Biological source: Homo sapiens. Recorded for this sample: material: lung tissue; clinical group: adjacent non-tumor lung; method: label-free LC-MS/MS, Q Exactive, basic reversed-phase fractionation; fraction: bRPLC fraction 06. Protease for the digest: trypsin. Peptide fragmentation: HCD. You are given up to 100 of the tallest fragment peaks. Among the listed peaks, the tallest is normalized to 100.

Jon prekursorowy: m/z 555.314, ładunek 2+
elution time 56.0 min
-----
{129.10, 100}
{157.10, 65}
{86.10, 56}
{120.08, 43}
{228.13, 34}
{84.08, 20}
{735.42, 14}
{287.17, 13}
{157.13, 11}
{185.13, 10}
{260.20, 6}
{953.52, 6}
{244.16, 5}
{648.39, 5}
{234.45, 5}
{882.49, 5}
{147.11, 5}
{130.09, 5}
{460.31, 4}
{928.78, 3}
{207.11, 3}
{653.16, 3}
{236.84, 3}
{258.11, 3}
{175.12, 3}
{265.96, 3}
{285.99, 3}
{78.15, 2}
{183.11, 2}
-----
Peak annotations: y1 = 147.11; y2 = 260.20; y4 = 460.31; y6 = 648.39; y7 = 735.42; y8 = 882.49; y9 = 953.52; b1 = 157.10; b2 = 228.13; y1-17 = 130.09; a1 = 129.10; imm. K-17 = 84.08; imm. L/I = 86.10; imm. F = 120.08
Likeliest peptide: [Carbamyl]-IAFSSTSLLK
Confidence: 99%
PTMs: carbamylation on the N-terminus
Formula: C50H84N12O16
Share of listed intensity explained: 83%
Protein: Acyl-coenzyme A thioesterase 9, mitochondrial (ACOT9, Q9Y305)
Residues: 241-250
Residues whose order the peaks leave open: S5-T6, S7-L8